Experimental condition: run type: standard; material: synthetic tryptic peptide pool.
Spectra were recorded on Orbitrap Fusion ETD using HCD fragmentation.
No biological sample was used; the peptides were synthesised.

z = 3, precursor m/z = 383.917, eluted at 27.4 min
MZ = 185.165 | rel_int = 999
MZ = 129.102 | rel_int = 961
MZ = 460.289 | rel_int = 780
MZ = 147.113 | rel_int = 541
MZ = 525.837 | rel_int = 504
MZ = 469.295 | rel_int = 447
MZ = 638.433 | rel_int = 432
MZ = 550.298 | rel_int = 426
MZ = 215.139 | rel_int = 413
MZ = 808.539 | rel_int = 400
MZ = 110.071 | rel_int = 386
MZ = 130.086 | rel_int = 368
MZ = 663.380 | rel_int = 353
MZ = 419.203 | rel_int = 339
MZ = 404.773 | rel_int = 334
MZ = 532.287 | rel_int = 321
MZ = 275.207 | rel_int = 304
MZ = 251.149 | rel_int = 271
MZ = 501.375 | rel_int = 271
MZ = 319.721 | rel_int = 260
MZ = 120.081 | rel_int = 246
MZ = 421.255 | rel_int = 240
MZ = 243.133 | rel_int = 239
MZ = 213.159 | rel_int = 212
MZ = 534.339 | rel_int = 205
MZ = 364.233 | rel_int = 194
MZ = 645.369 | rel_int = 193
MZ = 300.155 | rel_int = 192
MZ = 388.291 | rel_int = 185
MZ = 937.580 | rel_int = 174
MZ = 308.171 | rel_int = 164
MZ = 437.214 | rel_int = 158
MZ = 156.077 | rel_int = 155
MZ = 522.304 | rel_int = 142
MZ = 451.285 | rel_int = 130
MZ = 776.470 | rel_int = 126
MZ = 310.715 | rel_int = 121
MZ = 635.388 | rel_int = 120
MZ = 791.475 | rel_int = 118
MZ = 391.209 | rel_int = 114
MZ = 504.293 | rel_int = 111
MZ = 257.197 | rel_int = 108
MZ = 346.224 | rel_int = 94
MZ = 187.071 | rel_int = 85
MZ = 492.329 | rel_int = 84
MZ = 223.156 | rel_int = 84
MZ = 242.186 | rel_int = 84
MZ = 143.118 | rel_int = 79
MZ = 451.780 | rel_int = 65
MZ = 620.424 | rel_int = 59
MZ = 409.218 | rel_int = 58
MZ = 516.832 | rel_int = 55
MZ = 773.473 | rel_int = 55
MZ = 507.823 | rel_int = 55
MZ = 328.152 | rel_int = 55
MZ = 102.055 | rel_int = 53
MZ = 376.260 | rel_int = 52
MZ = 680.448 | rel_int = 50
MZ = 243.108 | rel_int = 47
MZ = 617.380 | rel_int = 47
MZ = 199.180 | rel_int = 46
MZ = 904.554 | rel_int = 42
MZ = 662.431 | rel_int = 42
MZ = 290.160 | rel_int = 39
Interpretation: VLEGIHLIKK
Assignment confidence: 99%
PTMs: none; Molecular formula: C54H96N14O13; Monoisotopic mass: 1148.7281 Da; Matched intensity: 71%; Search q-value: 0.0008; Peptide ends: one end was not made by the enzyme; Residues whose order the peaks leave open: none
Ion assignments: immonium E (102.06), immonium H (110.07), y1-H2O (129.10), y1-NH3 (130.09), y1 (147.11), a2 (185.17), internal EG (187.07), b2 (213.16), internal LE-CO (215.14), internal IH-CO (223.16), internal IK (242.19), internal LE (243.13), internal IH (251.15), y2-H2O (257.20), y2 (275.21), internal LEG (300.16), internal GIH (308.17), y5^2 (319.72), internal IHL (364.23), y6^2 (376.26), y3 (388.29), y7^2 (404.77), internal GIHL (421.26), internal EGIH (437.21), y8-H2O^2 (460.29), y8^2 (469.30), internal HLIK (492.33), y4 (501.38), y9-H2O^2 (516.83), y9^2 (525.84), y5 (638.43), y7 (808.54), y8 (937.58)